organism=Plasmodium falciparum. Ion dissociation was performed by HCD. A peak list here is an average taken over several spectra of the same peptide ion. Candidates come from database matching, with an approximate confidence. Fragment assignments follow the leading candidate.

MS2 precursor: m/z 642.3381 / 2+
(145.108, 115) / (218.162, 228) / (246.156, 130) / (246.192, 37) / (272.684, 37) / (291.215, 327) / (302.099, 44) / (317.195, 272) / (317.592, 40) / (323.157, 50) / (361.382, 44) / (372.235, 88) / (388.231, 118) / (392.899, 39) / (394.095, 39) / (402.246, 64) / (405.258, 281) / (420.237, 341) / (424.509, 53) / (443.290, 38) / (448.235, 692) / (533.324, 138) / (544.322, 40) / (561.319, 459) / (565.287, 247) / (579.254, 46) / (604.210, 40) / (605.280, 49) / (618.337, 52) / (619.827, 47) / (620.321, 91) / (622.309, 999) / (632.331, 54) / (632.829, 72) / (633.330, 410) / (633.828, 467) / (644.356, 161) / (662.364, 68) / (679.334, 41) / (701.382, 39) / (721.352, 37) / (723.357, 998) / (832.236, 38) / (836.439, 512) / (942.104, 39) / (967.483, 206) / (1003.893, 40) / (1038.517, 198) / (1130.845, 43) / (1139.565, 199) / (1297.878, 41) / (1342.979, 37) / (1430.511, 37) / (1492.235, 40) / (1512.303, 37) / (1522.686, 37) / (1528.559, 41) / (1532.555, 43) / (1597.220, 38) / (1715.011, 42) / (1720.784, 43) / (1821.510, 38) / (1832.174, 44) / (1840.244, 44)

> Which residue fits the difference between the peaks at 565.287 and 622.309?
Between the peaks lies a gap of 57.022, matching glycine (G), for which the residue mass is 57.021.

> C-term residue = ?
Lysine [K].

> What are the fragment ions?
y1 +K[+144.1021] (291.215), y2 +N (405.258), y3 +C[+57.0215] (565.287), y4 +G (622.309), y5 +T (723.357), y6 +L (836.439), y7 +M (967.483), y8 +A (1038.517), b1 +[+144.1021]-T (246.156), b2 +A (317.195), b3 +M (448.235), b4 +L (561.319), b5 +T (662.364), y2-17 (388.231), y4-17 (605.280), b5-18 (644.356), b6-18 (701.382), a1 (218.162), a3 (420.237), a4 (533.324), parent-18^2+ (633.330), parent-17^2+ (633.828), intact tag (145.108)

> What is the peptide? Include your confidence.
1) [+144.1021]-TAMLTGC[+57.0215]NK[+144.1021] (0.99)

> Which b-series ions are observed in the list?
b1, b2, b3, b4 and b5.

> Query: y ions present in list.
y1, y2, y3, y4, y5, y6, y7 and y8.